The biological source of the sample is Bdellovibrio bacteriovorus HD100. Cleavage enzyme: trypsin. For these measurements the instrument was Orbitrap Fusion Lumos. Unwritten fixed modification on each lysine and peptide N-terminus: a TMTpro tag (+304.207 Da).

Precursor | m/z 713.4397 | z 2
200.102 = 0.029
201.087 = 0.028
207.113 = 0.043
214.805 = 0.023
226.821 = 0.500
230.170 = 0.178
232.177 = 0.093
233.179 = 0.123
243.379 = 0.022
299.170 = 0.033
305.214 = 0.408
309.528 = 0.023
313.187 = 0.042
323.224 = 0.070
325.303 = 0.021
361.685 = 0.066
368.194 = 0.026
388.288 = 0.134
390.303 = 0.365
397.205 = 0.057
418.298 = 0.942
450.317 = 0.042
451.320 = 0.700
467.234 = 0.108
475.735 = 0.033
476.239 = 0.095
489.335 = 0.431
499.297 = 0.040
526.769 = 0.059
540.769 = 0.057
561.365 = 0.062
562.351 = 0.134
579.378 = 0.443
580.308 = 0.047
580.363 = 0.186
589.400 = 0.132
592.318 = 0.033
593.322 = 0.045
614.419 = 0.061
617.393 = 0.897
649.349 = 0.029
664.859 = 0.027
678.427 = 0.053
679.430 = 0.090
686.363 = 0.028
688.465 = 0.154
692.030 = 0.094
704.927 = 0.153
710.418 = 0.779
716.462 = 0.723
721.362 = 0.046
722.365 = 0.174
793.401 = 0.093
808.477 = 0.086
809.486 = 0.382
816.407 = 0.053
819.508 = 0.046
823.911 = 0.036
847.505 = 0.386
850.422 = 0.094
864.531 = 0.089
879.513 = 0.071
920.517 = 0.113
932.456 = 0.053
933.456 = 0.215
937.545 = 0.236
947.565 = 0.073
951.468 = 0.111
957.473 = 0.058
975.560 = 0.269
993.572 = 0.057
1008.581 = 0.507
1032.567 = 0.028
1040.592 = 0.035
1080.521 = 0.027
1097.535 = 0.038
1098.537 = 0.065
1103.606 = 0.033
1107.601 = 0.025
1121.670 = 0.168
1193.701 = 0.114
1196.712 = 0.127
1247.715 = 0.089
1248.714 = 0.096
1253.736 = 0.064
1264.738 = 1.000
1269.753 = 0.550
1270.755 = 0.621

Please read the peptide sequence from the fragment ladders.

In neutral form, the 2+ precursor at m/z 713.4397 has a mass of 1424.865 Da.

y fragments, read from the C-terminus, starting with one water and one proton (19.018):
y1 451.320: +432.302 = K(+304.21)
y2 579.378: +128.058 = Q
y3 710.418: +131.040 = M
y4 809.486: +99.068 = V
y5 937.545: +128.059 = Q
y6 1008.581: +71.036 = A
From the last y ion up to MH+: 417.29 = L/I with the terminal +304.21

b-ion ladder, read starting at the N-terminus, from a single proton (1.007):
b1 418.298: +417.291 = L/I with the terminal +304.21
b2 489.335: +71.037 = A
b3 617.393: +128.058 = Q
b4 716.462: +99.069 = V
b5 847.505: +131.043 = M
b6 975.560: +128.055 = Q
Subtract the last b ion from the whole peptide (MH+, less water): 432.30 = K(+304.21)

The peptide comes out as LAQVMQK, calculated mass 1424.867 Da. Telling L from I takes more than these masses.

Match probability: 99%
Assignments: 418.298 -> b1, 617.393 -> b3, 710.418 -> y3, 716.462 -> b4, 451.320 -> y1, 1008.581 -> y6, 579.378 -> y2, 489.335 -> b2, 305.214 -> intact tag, 847.505 -> b5, 809.486 -> y4, 390.303 -> a1, 975.560 -> b6, 937.545 -> y5, 688.465 -> a4, 704.927 -> precursor-NH3++, 562.351 -> y2-NH3, 589.400 -> a3, 920.517 -> y5-NH3, 947.565 -> a6, 561.365 -> y2-H2O, 819.508 -> a5, 299.170 -> int AQV, 200.102 -> int AQ
Probable co-eluting peptide: SSNEAGTFYAEVEK/3 at m/z 714.04, with 580.363 -> y2, 593.322 -> b3, 679.430 -> y3, 722.365 -> b4, 793.401 -> b5, 808.477 -> y4, 850.422 -> b6, 879.513 -> y5, 951.468 -> b7, 1098.537 -> b8